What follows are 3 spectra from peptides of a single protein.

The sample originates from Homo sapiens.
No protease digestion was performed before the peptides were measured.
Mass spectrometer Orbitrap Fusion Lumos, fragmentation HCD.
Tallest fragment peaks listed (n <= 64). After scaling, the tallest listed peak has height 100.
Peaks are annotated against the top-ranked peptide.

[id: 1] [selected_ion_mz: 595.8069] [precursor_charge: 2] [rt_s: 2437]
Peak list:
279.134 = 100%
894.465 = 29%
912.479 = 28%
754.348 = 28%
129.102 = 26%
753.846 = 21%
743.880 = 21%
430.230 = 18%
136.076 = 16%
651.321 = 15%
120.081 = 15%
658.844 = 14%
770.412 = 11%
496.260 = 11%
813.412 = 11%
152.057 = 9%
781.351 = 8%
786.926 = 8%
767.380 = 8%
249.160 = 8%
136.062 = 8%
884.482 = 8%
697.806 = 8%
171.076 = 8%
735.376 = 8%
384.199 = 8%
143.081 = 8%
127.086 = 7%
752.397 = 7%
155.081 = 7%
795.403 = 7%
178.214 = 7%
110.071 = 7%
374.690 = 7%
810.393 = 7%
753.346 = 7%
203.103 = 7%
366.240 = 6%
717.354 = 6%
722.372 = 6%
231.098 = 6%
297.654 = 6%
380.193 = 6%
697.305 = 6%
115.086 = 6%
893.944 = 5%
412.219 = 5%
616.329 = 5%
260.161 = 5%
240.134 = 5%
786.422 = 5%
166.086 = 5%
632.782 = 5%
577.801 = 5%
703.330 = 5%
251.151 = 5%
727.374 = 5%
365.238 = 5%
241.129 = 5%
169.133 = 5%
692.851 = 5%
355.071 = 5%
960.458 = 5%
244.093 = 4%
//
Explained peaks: y2 +PY 279.13, y6 722.37, y8 +TA 894.47, y9 2+ +P 496.26, b2 +AA 143.08, b9 813.41, b10 +V 912.48, b5-H2O 380.19, b9-H2O 795.40, a2 115.09, a10 884.48, int(TAEK) 430.23, imm Y 136.08
Peptide: AAGPTAEKSVPY
Assignment confidence: 99%

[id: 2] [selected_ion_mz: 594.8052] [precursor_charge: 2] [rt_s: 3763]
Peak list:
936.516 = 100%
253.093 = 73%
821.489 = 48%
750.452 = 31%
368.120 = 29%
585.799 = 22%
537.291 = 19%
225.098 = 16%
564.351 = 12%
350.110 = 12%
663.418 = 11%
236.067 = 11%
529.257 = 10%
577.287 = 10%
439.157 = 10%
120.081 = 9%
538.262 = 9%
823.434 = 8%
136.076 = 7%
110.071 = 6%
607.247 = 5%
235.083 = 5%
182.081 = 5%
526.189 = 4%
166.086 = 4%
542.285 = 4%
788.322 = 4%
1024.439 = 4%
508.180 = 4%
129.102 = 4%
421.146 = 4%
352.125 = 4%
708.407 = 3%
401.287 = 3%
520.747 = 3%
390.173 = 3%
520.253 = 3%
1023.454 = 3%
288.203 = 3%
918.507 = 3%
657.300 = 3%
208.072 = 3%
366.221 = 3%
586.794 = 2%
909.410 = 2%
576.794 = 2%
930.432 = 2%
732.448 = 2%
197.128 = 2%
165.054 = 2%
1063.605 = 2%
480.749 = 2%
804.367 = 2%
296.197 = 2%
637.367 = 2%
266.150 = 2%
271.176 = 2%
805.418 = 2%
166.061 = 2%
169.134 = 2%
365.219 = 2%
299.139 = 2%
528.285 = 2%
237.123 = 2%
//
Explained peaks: y2 +RL 288.20, y3 +L 401.29, y4 +Y 564.35, y5 +V 663.42, y6 +S 750.45, y7 +A 821.49, y8 +D 936.52, y9 2+ +H 537.29, b2 +DH 253.09, b3 +D 368.12, b4 +A 439.16, b5 +S 526.19, b7 +VY 788.32, b9 2+ +LR 529.26, y2-NH3 271.18, y8-H2O 918.51, y9-H2O 2+ 528.29, b2-H2O 235.08, b3-H2O 350.11, b4-H2O 421.15, b5-H2O 508.18, b6-H2O 607.25, b9-H2O 2+ 520.25, b9-NH3 2+ 520.75, a2 225.10, p-H2O 2+ 585.80, imm H 110.07, imm Y 136.08
Peptide: DHDASVYLRL
Assignment confidence: 99%

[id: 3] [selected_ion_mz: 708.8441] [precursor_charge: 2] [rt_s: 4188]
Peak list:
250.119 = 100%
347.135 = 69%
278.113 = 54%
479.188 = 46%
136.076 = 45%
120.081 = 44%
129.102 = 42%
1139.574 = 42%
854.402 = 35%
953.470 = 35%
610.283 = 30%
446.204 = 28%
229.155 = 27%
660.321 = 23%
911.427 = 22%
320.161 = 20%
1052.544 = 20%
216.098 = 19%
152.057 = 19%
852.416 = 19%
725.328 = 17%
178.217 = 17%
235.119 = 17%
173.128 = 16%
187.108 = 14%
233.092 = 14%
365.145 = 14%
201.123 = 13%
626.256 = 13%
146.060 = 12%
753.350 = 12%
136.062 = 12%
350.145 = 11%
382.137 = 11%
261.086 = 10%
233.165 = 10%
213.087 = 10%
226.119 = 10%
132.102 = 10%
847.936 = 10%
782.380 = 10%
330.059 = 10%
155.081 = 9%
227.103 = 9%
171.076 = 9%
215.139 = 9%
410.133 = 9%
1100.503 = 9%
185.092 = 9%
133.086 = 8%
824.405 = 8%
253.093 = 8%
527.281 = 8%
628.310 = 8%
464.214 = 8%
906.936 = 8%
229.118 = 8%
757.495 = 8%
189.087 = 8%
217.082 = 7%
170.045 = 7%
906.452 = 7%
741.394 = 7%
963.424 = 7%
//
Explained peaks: y1 +L 132.10, y2 +P 229.16, y5 +HDE 610.28, y7 +FP 854.40, y8 +V 953.47, y9 +V 1052.54, y10 +S 1139.57, b2 +NY 278.11, b3 +S 365.15, b4 +V 464.21, b2-NH3 261.09, b3-H2O 347.14, b4-H2O 446.20, a2 250.12, int(SV) 187.11, int(EP) 227.10, int(PH) 235.12, int(HD) 253.09, int(PHD) 350.15, int(HDE) 382.14, int(PHDE) 479.19, imm F 120.08, imm Y 136.08
Peptide: NYSVVFPHDEPL
Assignment confidence: 99%

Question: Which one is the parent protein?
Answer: Sarcosine dehydrogenase, mitochondrial (SARDH, Q9UL12).

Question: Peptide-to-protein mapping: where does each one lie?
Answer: AAGPTAEKSVPY (31-42), DHDASVYLRL (312-321), NYSVVFPHDEPL (467-478).

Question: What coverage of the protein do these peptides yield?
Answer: 4%, that is 34 of 918 residues.